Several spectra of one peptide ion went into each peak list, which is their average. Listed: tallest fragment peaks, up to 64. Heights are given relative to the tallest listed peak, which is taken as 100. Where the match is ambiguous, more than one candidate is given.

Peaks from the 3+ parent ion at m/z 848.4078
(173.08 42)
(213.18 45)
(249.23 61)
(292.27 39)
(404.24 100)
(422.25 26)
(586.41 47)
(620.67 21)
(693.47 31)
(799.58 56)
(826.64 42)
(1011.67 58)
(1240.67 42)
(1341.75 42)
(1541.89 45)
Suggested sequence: EEYAAFYKSLTNDWEEHLAVK - 90%
Modifications: none | Molecular formula: C117H167N27O37 | Explained intensity: 58% | Backbone bonds with an ion: 5 of 20
Explained peaks: 404.24 = b3-H2O | 422.25 = b3 | 620.67 = y10^2 | 693.47 = b6-H2O | 826.64 = y14-H2O^2 | 1011.67 = y8 | 1240.67 = y10 | 1341.75 = y11 | 1541.89 = y13

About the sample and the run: Organism of origin: Zea mays. Note that fragmentation was by HCD. The fragment scans are low resolution (about ±0.5 m/z).